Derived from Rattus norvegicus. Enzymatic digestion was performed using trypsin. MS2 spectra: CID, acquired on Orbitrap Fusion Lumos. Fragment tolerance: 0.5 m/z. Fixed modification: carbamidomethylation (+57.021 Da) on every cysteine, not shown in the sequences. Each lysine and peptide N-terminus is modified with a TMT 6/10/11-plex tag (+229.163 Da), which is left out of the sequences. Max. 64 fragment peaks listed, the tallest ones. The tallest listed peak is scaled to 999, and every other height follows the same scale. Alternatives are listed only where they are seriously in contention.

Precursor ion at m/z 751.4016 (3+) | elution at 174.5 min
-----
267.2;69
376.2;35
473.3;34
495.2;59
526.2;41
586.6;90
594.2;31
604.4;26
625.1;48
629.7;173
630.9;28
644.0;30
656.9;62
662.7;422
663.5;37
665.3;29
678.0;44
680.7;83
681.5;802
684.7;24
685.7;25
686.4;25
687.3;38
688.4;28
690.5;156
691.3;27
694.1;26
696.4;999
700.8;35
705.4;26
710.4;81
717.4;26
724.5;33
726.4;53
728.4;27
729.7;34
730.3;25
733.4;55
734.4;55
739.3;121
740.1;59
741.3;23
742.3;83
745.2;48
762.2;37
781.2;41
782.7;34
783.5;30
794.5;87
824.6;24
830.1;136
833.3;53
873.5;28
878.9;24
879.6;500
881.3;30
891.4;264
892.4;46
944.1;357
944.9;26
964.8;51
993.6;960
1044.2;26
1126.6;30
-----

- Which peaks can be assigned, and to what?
  267.2 is y2, 495.2 is y4, 594.2 is y5, 665.3 is y6, 681.5 is b9^2+, 710.4 is y11^2+, 762.2 is b5, 794.5 is b11^2+ or y7, 830.1 is b12^2+, 833.3 is b6, 879.6 is b13^2+, 891.4 is y8, 892.4 is y8 isotope, 944.1 is b14^2+, 993.6 is b15^2+, 1044.2 is b16^2+

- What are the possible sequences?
  FENAAAGNKPEAVEVTF
Assignment confidence: secure, 98%

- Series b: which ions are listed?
  b5, b6, b9, b12, b13, b14, b15 and b16.

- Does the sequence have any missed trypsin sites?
  Missed sites: 0.

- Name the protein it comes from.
  Actin-related protein 2/3 complex subunit 2 (Arpc2, P85970), residues 19 to 35 (not unique: other genes encoding it, 1).

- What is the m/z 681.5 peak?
  Peak at m/z 681.5, assigned b9^2+: the first 9 residues (FENAAAGNK), charge 2+.